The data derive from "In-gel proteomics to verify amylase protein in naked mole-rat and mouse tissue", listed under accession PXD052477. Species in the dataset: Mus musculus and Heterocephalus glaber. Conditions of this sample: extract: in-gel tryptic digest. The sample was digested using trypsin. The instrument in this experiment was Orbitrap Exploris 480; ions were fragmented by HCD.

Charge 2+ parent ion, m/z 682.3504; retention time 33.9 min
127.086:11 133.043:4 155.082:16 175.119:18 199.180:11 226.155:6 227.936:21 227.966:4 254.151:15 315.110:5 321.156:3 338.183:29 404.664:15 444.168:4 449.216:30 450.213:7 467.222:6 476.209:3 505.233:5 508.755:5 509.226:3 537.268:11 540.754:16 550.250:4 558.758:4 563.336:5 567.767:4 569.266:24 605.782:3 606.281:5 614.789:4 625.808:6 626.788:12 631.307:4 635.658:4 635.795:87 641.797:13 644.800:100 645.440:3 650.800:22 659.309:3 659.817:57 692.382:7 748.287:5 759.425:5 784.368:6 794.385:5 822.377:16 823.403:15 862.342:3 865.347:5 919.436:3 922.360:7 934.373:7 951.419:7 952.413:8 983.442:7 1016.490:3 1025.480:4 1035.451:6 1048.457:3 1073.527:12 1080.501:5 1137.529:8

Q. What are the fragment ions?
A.
y5-17^2	338.183
y9^2	569.266
y1	175.119
y8^2	540.754
y9-64	1073.527
y9-64^2	537.268
a2	199.180
y9	1137.529
y7	983.442
y5	692.382
y10^2	625.808
y6-64	759.425
y8	1080.501
y8-64^2	508.755
y4	563.336
C(cam) immonium	133.043

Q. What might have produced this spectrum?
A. LLGPC[Carbamidomethyl]MEIM[Oxidation]KR
Assignment confidence: 99%

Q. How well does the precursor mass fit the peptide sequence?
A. The expected m/z is 682.3484, making the error +3.0 ppm.

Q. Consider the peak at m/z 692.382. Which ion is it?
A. Ion y5 is the peak at m/z 692.382: the last 5 residues (EIMKR), charge 1+.

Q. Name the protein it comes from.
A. cAMP-dependent protein kinase type II-beta regulatory subunit (Prkar2b, P31324, Mus musculus), residues 382 to 392; the same sequence is also encoded elsewhere (other genes: 1).

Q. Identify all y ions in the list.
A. y1, y4, y5, y7, y8, y9 and y10.